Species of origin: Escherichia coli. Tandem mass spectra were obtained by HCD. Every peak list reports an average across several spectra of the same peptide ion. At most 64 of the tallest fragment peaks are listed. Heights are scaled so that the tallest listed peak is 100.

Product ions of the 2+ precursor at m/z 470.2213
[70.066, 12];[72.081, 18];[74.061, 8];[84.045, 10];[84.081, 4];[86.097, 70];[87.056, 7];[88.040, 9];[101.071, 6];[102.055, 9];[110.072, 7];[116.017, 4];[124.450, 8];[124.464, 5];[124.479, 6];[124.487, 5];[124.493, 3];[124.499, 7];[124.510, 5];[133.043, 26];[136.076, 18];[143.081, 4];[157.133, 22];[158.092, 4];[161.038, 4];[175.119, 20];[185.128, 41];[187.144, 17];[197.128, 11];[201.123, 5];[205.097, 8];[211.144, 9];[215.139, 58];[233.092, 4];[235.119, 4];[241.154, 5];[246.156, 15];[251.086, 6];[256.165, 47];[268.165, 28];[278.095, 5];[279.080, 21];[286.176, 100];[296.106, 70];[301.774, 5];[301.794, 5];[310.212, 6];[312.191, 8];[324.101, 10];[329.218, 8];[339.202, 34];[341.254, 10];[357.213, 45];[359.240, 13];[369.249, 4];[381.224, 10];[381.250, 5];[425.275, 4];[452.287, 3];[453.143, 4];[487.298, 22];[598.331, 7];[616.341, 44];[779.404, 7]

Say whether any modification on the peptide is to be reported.
Yes, the following: carbamidomethylation on C1.

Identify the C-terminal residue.
Arginine [R].

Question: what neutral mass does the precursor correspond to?
Result 938.428 Da; calc: (m/z − 1.00728) × 2.

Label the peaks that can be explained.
{"y1": 175.12, "y2": 246.16, "y3": 359.24, "y4": 487.30, "y5": 616.34, "y6": 779.40, "b2": 324.10, "b3": 453.14, "y1-NH3": 158.09, "y5-H2O": 598.33, "a1": 133.04, "a2": 296.11, "E-H2O immonium": 84.05, "L/I immonium": 86.10, "Q immonium": 101.07, "E immonium": 102.06, "Y immonium": 136.08}

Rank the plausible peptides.
C(cam)YEQLAR - almost certain, 99%

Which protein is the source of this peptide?
Inner membrane protein YccS (yccS, P75870), residues 173 to 179.

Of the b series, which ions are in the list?
b2 and b3.

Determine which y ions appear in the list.
y1, y2, y3, y4, y5 and y6.

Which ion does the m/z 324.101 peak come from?
m/z 324.101 is assigned as b2, that is, the first 2 residues (CY), charge 1+.